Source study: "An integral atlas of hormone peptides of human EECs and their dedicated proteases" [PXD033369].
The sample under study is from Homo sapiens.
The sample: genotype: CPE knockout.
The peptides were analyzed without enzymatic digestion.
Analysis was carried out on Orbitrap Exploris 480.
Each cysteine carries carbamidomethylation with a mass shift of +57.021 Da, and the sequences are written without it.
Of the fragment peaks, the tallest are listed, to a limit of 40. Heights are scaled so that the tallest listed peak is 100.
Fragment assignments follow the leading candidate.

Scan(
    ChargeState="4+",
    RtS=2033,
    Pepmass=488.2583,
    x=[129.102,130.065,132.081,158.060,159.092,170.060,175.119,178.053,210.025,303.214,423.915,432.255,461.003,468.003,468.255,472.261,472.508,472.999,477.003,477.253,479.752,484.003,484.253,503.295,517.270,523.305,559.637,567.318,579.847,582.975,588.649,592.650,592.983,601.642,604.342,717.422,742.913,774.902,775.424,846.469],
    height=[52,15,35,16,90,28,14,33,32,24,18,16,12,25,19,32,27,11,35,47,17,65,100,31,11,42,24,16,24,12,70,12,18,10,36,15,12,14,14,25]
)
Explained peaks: 175.119 y1 | 303.214 y2 | 432.255 y3 | 503.295 y4 | 604.342 y5 | 717.422 y6 | 846.469 y7 | 523.305 y9(2+) | 579.847 y10(2+) | 774.902 y13(2+) | 559.637 y14(3+) | 588.649 y15(3+) | 742.913 y13-CH4SO(2+) | 472.261 precursor-CH4SO(4+) | 484.003 precursor-NH3(4+) | 159.092 imm. W | 472.508 precursor-CH4SO(4+) M+1 | 484.253 precursor-NH3(4+) M+1
Sequences that fit:
1) WSKM(ox)DQLAKELTAEKR, probability 99%
Formula: C84H140N24O27S
Mass error: +0.0 ppm
Matched intensity: 57%
Cleavages seen: 12 of 15
Source protein: Chromogranin-A (CHGA, P10645)
Location: 342-357
Measured neutral mass: 1949.004 Da
Order taken from the database: M4-Q6, A8-K9